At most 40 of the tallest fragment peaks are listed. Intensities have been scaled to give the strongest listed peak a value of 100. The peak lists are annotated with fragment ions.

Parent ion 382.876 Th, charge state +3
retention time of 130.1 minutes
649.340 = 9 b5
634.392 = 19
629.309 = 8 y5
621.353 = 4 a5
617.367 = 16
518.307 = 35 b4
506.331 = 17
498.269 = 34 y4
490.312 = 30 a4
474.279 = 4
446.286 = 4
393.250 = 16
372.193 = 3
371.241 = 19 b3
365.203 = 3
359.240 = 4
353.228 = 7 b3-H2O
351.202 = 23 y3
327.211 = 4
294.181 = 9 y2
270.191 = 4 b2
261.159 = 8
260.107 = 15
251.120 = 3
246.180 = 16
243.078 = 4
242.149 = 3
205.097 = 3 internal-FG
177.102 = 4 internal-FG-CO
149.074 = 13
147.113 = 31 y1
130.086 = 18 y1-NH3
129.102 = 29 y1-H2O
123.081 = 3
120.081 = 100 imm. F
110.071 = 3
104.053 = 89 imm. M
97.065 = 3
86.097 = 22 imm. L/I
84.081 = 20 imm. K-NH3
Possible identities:
1. RITFMFGFK [very strong]
Mods: none; Formula: C56H83N13O11S; Theoretical neutral mass: 1145.6056 Da; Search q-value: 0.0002

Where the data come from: This one is from Saccharomyces cerevisiae. Conditions of this sample: material: whole cell lysate, affinity pulldown eluate; medium: YPD; time: mid-exponential phase. The sample was digested using trypsin. Spectra from Q Exactive.